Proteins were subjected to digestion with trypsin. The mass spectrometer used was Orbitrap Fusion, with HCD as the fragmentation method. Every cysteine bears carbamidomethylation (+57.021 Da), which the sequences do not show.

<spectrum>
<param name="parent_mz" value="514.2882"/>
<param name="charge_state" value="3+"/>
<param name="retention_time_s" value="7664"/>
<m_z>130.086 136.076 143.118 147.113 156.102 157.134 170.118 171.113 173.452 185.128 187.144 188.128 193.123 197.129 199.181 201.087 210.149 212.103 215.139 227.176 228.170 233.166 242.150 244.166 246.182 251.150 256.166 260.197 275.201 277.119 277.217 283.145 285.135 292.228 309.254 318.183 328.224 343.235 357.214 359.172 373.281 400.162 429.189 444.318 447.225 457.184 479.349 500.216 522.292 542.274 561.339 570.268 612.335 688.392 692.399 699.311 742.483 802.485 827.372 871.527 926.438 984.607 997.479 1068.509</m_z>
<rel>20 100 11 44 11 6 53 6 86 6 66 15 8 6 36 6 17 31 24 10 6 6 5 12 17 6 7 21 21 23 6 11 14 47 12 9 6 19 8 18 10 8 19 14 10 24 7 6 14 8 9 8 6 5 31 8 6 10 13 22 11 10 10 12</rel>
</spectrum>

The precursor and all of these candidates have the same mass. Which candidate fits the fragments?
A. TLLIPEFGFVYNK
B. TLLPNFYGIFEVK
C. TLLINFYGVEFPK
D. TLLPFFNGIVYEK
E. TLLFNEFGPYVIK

It is B, TLLPNFYGIFEVK.

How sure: 99%
Peaks accounted for: 147.113 (y1); 246.182 (y2); 522.292 (y4); 692.399 (y6); 215.139 (b2); 328.224 (b3); 130.086 (y1-NH3); 228.170 (y2-H2O); 357.214 (y3-H2O); 197.129 (b2-H2O); 187.144 (a2); 318.183 (internal-GIF); 359.172 (internal-PNF); 447.225 (internal-GIFE); 136.076 (imm(Y))